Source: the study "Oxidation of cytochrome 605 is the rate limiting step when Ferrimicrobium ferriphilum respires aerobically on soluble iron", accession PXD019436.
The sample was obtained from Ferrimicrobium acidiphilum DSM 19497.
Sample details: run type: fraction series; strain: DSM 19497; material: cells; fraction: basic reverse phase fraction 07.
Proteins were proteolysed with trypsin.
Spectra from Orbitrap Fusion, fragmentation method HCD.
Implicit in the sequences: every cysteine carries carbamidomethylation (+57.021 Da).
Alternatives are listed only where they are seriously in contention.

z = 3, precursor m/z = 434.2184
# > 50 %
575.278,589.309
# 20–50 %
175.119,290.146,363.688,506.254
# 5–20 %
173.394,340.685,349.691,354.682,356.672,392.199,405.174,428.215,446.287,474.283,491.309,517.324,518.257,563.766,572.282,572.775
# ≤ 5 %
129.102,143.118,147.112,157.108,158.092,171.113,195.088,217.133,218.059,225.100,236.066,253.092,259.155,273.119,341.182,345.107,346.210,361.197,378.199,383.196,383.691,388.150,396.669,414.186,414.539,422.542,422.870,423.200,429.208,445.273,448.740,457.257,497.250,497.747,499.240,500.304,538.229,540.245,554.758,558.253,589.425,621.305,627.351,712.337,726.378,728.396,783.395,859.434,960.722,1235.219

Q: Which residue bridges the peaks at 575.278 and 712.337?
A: The two peaks differ by 137.059; this matches histidine (H), residue mass 137.059.

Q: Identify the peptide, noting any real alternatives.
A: RFGLDHGLDDR [99%]

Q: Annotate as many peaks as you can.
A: {"b5": 589.309, "y5": 575.278, "y2": 290.146, "b9^2": 506.254, "b6^2": 363.688, "y1": 175.119, "precursor-H2O^3": 428.215, "b7^2": 392.199, "y6^2": 356.672, "y4": 518.257, "y3": 405.174, "b5-NH3": 572.282, "b4": 474.283, "y10^2": 572.775, "b10^2": 563.766, "b6-H2O^2": 354.682, "a4": 446.287, "int. GLDH": 423.200, "y6": 712.337, "b3": 361.197, "b9-H2O^2": 497.250, "b7-H2O^2": 383.196, "b8^2": 448.740, "y7^2": 414.186, "y2-NH3": 273.119, "y5-NH3": 558.253, "int. GL-CO": 143.118, "int. DH": 253.092, "y3-NH3": 388.150, "b7": 783.395, "b4-NH3": 457.257, "int. HG": 195.088, "y1-H2O": 157.108, "y9^2": 499.240, "y1-NH3": 158.092, "int. GL": 171.113, "b10-H2O^2": 554.758, "int. DH-CO": 225.100}